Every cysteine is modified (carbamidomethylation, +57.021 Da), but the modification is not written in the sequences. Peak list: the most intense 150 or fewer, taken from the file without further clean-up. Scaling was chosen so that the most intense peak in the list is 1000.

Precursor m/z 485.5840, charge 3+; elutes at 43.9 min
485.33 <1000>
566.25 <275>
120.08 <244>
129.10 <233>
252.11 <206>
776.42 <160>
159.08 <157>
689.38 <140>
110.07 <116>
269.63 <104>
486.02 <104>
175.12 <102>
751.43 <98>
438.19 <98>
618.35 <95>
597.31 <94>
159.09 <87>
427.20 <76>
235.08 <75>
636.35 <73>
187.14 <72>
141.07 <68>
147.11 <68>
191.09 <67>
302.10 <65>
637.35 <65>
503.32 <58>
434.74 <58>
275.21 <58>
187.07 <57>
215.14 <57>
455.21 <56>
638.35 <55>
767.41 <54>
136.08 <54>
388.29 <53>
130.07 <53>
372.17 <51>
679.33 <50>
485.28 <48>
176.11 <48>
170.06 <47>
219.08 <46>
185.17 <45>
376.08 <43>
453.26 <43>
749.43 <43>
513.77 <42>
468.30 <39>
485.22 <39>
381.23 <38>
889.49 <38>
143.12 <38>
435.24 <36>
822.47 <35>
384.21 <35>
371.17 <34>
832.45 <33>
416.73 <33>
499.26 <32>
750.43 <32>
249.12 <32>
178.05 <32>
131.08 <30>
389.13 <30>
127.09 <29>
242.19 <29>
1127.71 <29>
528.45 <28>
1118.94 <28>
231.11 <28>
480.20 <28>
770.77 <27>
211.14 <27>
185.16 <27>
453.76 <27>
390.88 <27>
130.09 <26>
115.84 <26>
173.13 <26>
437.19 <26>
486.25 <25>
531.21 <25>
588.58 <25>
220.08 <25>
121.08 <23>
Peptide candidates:
1. NHWQLSADDLKK (99%)
Explained intensity: 30%
Precursor neutral mass: 1453.730 Da
Explained peaks: 566.25 (b(4)); 129.10 (y(1)-18); 252.11 (b(2)); 776.42 (y(7)); 689.38 (y(6)); 110.07 (immonium H); 438.19 (b(3)); 618.35 (y(5)); 159.09 (immonium W); 235.08 (b(2)-17); 147.11 (y(1)); 302.10 (int ADD); 503.32 (y(4)); 275.21 (y(2)); 388.29 (y(3)); 679.33 (b(5)); 389.13 (int SADD); 130.09 (y(1)-17)

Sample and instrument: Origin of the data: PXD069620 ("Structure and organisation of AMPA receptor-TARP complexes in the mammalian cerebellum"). The sample was prepared from Sus scrofa domesticus. The sample: material: cerebellar synaptosome AMPA receptor complexes; treatment: GluA4 nanobody (Nb74) pull-down. The proteins were cleaved with trypsin. The instrument was Q Exactive Plus, and the fragmentation method was HCD.